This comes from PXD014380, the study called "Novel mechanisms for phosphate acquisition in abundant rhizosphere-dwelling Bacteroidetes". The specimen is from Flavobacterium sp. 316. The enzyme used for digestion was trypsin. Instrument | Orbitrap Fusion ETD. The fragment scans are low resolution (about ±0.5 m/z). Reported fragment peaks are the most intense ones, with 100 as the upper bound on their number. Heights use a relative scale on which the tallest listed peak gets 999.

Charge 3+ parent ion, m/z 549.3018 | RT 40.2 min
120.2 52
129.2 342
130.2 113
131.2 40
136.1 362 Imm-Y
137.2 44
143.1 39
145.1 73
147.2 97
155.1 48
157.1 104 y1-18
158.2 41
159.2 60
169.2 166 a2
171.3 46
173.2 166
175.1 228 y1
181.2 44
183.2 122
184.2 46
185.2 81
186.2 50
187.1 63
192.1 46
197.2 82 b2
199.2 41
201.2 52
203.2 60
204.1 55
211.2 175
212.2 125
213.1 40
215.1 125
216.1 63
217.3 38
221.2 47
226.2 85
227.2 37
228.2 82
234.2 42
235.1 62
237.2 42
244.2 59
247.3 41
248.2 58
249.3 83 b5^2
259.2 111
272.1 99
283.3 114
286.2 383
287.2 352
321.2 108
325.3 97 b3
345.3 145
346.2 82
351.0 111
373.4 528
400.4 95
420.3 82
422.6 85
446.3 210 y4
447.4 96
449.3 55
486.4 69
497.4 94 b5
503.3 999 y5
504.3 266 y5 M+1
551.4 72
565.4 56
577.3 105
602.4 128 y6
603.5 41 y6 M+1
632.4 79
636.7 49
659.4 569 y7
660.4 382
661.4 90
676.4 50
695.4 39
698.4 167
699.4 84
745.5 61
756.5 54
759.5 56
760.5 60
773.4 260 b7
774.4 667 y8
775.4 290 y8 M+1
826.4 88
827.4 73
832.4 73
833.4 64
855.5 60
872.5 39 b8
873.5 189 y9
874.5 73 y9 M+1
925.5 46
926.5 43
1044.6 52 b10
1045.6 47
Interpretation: PVKGDYIVDGVGGLTR
Assignment confidence: confident
Next best: none close
Modified residues: none | Share of listed intensity explained: 40% | Bonds covered: 10 of 15